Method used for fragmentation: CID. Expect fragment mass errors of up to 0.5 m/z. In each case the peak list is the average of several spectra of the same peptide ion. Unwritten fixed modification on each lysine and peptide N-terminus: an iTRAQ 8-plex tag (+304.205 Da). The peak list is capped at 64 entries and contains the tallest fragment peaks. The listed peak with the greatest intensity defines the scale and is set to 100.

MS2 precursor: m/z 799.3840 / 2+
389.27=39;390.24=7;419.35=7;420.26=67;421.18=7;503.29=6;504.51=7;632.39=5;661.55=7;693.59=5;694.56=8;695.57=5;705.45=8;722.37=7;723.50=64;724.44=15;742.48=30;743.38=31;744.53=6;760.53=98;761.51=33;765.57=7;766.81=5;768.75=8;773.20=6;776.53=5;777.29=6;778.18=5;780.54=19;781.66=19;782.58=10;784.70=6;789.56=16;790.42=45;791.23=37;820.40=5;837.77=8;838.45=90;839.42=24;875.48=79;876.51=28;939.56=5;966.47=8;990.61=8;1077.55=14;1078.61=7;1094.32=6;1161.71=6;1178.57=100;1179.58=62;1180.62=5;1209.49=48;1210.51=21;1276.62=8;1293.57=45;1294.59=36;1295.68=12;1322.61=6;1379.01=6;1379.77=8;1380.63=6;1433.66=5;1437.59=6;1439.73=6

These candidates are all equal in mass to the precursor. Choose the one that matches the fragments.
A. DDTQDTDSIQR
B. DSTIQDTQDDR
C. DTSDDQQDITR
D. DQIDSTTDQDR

C (DTSDDQQDITR). b and y ions with a match: 4 for A, 3 for B, 15 for C and 5 for D.

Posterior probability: 0.99
Matched peaks:
y3 389.27
y3+i 390.24
b1 420.26
b1+i 421.18
b2-H2O 503.29
y5 632.39
b4-H2O 705.45
b4 723.50
b4+i 724.44
y6-NH3 743.38
y6-NH3+i 744.53
y6 760.53
y6+i 761.51
prec-H2O^2 790.42
b5-H2O 820.40
b5 838.45
b5+i 839.42
y7 875.48
y7+i 876.51
b6 966.47
y8 990.61
y9 1077.55
y9+i 1078.61
y10 1178.57
y10+i 1179.58
b8 1209.49
b8+i 1210.51
b9 1322.61